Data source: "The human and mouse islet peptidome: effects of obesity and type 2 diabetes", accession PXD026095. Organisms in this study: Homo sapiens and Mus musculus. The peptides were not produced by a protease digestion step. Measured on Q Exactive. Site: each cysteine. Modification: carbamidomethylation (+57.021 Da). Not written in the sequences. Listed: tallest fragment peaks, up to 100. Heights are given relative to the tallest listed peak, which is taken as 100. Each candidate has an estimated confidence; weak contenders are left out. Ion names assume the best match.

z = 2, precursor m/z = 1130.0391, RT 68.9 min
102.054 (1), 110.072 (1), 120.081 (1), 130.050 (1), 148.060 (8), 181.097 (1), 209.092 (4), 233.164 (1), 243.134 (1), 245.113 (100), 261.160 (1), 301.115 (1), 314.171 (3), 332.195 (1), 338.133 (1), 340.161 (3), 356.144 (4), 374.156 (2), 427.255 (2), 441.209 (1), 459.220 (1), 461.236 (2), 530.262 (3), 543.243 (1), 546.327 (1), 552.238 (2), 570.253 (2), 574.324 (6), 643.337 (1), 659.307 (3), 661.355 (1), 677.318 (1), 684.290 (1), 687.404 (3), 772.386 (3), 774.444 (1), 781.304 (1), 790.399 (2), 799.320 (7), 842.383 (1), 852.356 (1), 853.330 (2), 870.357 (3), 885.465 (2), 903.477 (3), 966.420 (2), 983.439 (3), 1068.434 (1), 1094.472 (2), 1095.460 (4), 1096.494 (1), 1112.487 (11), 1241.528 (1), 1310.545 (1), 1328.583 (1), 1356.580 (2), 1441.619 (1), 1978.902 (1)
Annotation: y1 (148.060), y2 (245.113), y3 (374.156), y12 (1356.580), b2 (261.160), b3 (332.195), b4 (461.236), b5 (574.324), b6 (687.404), b7 (774.444), b8 (903.477), y1-H2O (130.050), y3-H2O (356.144), y11-H2O (1241.528), b8-H2O (885.465), a2 (233.164), a5 (546.327), int. EL (243.134), int. NDA (301.115), int. LAE (314.171), int. PNQ (340.161), int. LAEL (427.255), int. PNQT (441.209), int. PNQTE (570.253), int. PNQTEN (684.290), E immonium (102.054), F immonium (120.081)
Top hit: FLAELLSEPNQTENDALEPE - very strong, 99%
Bond coverage: 10 of 19; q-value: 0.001; Observed mass: 2258.064 Da; Order taken from the database: F1-L2, P9-L17